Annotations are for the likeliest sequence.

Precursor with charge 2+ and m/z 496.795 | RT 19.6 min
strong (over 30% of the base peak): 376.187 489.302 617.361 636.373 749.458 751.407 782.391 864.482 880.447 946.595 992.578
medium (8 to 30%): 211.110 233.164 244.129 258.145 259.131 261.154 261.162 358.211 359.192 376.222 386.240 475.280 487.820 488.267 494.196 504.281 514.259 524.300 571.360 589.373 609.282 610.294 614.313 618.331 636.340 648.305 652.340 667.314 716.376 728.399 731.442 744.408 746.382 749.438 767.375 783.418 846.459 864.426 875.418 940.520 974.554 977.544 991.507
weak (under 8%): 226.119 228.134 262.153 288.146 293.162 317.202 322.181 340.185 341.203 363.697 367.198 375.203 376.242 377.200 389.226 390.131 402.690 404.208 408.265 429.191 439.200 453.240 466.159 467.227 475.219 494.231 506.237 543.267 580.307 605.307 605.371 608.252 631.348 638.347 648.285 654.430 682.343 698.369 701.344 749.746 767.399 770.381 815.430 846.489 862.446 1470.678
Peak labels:
376.222 → y3 +QTK
489.302 → y4 +I
636.373 → y5 +F
749.458 → y6 +L
864.482 → y7 +D
244.129 → b2 +KD
504.281 → b4 +LF
617.361 → b5 +I
846.459 → b7 +QT
358.211 → y3-H2O
359.192 → y3-NH3
731.442 → y6-H2O
226.119 → b2-H2O
340.185 → b3-NH3
728.399 → b6-NH3
589.373 → a5
992.578 → precursor
376.187 → int DLF
Candidates:
* KDLFIQTK (prob. 0.99)
Modified residues: none | Elemental formula: C46H77N11O13 | Monoisotopic mass: 991.5702 Da | Bonds covered: 6 of 7 | Precursor neutral mass: 991.575 Da | Order not fixed by the main ion series: Q6-T7

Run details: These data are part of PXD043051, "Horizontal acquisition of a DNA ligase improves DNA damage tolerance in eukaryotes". Organism(s): Adineta vaga. The sample: material: whole animal soluble protein extract. The proteins underwent trypsin digestion. Spectra from timsTOF Pro.